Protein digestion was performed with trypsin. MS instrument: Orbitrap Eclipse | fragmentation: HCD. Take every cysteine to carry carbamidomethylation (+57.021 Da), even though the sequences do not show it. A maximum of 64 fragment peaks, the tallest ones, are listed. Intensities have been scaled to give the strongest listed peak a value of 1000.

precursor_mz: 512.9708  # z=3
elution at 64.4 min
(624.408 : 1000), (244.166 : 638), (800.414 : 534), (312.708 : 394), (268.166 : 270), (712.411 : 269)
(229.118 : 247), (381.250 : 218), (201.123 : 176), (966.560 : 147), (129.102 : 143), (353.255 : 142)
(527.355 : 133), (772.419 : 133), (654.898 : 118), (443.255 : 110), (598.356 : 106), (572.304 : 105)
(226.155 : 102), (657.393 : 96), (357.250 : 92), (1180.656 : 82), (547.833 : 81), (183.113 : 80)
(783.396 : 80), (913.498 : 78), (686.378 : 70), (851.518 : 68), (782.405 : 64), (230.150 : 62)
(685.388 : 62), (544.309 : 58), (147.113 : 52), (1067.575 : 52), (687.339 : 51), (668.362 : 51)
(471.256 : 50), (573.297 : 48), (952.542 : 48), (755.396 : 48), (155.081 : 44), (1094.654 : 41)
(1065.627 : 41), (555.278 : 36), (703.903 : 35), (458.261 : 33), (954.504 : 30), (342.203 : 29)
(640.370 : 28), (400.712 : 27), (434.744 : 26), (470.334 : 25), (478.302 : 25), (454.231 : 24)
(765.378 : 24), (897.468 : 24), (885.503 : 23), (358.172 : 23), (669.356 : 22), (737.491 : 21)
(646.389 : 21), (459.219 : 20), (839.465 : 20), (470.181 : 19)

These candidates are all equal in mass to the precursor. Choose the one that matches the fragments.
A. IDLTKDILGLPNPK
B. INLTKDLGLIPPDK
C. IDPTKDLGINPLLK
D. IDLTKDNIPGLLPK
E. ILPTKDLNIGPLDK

Select D (IDLTKDNIPGLLPK). Matched b and y ions by option: 13 for A, 3 for B, 6 for C, 22 for D and 3 for E.

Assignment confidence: 99%
Identified fragments: y1 (147.11); y2 (244.17); y3 (357.25); y4 (470.33); y5 (527.36); y6 (624.41); y6^2+ (312.71); y7 (737.49); y9 (966.56); y10 (1094.65); y10^2+ (547.83); y11^2+ (598.36); y12^2+ (654.90); y13^2+ (712.41); b2 (229.12); b3 (342.20); b6 (686.38); b7 (800.41); b7^2+ (400.71); b8 (913.50); b10 (1067.58); b11 (1180.66); y1-H2O (129.10); y2-H2O (226.16); y12-NH3^2+ (646.39); y13-NH3^2+ (703.90); b6-H2O (668.36); b7-H2O (782.41); b7-NH3 (783.40); a2 (201.12); a7 (772.42); a8 (885.50); internal-PG (155.08); internal-TK (230.15); internal-IPG (268.17); internal-KDN (358.17); internal-IPGL (381.25); internal-DLTK (458.26); internal-TKDN (459.22); internal-KDNI (471.26); internal-PGLLP (478.30)